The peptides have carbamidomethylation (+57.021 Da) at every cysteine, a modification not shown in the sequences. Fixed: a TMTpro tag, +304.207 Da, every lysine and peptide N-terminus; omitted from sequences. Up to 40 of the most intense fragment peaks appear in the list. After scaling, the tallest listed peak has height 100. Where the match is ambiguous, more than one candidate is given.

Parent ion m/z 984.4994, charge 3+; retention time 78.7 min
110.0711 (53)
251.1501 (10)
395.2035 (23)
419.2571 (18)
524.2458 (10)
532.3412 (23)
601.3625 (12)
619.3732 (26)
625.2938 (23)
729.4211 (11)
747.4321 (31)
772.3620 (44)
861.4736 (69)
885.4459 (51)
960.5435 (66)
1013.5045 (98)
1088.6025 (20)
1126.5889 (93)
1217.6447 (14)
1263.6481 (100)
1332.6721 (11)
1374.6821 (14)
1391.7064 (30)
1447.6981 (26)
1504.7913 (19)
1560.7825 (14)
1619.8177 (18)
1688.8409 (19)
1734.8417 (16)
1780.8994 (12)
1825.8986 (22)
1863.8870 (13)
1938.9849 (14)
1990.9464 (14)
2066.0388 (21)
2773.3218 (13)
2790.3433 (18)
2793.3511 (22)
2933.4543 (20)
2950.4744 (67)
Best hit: NLSQNVQEDDLQHLQLFTEYGR
ID confidence: 0.99
Calculated monoisotopic mass: 2950.4746 Da; Precursor error: +0.6 ppm; Explained intensity: 84%; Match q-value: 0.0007; Measured neutral mass: 2950.476 Da; Specificity: one end was not made by the enzyme; Residues the ladder does not order: Y20-R22
Matched peaks: 110.0711 imm. H, 251.1501 internal HL, 395.2035 y3, 419.2571 b1, 524.2458 y4, 532.3412 b2, 601.3625 b3-H2O, 619.3732 b3, 625.2938 y5, 729.4211 b4-H2O, 747.4321 b4, 772.3620 y6, 861.4736 b5, 885.4459 y7, 960.5435 b6, 1013.5045 y8, 1088.6025 b7, 1126.5889 y9, 1217.6447 b8, 1263.6481 y10, 1332.6721 b9, 1374.6821 y11-NH3, 1391.7064 y11, 1447.6981 b10, 1504.7913 y12, 1560.7825 b11, 1619.8177 y13, 1688.8409 b12, 1734.8417 y14, 1825.8986 b13, 1863.8870 y15, 1938.9849 b14

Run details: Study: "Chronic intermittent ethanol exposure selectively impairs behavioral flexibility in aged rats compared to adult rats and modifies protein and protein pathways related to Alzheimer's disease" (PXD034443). The sample is from Rattus norvegicus. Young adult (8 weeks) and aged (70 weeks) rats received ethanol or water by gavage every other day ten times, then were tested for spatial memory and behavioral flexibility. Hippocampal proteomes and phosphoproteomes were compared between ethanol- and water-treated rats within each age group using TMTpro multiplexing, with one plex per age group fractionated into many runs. Recorded for this sample: material: hippocampus; time: aged (70 weeks old at start); tmt mix: ethanol gavage and water gavage rats; fraction: 19. Protease used: trypsin. The mass spectrometer was Q Exactive HF.